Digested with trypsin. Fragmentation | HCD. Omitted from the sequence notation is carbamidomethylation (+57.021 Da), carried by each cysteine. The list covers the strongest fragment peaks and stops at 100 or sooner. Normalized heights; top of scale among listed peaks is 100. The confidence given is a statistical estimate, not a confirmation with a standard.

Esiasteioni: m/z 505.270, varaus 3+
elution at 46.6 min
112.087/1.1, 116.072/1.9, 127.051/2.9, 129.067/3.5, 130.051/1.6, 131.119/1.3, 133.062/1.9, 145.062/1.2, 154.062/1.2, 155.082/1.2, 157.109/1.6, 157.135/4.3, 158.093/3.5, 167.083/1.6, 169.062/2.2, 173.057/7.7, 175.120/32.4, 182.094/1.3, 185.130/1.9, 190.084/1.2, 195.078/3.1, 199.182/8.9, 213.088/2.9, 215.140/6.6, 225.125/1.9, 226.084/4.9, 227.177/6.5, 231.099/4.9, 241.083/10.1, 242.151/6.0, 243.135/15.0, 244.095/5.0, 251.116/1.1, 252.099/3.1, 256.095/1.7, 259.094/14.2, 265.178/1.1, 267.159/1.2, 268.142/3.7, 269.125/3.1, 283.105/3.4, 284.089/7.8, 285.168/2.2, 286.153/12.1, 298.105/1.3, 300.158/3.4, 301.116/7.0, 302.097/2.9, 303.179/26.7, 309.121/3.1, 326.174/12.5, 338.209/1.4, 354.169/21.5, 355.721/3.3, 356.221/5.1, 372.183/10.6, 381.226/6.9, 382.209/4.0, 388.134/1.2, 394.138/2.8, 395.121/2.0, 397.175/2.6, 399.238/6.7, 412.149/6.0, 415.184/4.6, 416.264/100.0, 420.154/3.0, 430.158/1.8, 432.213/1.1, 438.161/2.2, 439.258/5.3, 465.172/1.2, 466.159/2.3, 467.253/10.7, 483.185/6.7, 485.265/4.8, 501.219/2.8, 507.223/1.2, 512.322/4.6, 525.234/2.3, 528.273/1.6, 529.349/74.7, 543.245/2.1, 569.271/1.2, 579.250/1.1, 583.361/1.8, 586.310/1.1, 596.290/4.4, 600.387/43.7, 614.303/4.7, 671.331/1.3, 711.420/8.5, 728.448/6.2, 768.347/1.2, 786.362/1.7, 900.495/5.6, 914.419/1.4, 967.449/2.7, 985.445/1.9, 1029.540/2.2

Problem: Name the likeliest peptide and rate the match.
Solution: EEILEGDQAILQR
How sure: high

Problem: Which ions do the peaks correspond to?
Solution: 112.087 [R-NH3 immonium] | 145.062 [GD-CO internal] | 157.109 [y1-H2O] | 157.135 [AI-CO internal] | 158.093 [y1-NH3] | 173.057 [GD internal] | 175.120 [y1] | 185.130 [AI internal] | 199.182 [IL-CO internal] | 215.140 [EI-CO internal] | 225.125 [EI-H2O internal] | 227.177 [IL internal] | 231.099 [a2] | 241.083 [b2-H2O] | 242.151 [LQ internal] | 243.135 [EI internal] | 244.095 [DQ internal] | 259.094 [b2] | 265.178 [y4(2+)] | 285.168 [y2-H2O] | 286.153 [y2-NH3] | 300.158 [LEG internal] | 301.116 [GDQ internal] | 303.179 [y2] | 338.209 [EIL-H2O internal] | 354.169 [b3-H2O] | 356.221 [EIL internal] | 372.183 [b3] | 399.238 [y3-NH3] | 415.184 [LEGD internal] | 416.264 [y3] | 430.158 [EGDQ internal] | 467.253 [b4-H2O] | 485.265 [b4] | 512.322 [y4-NH3] | 529.349 [y4] | 583.361 [y5-NH3] | 586.310 [a5] | 600.387 [y5] | 614.303 [b5] | 671.331 [b6] | 711.420 [y6-NH3] | 728.448 [y6] | 768.347 [b7-H2O] | 786.362 [b7] | 900.495 [y8] | 914.419 [b8] | 967.449 [b9-H2O] | 985.445 [b9] | 1029.540 [y9]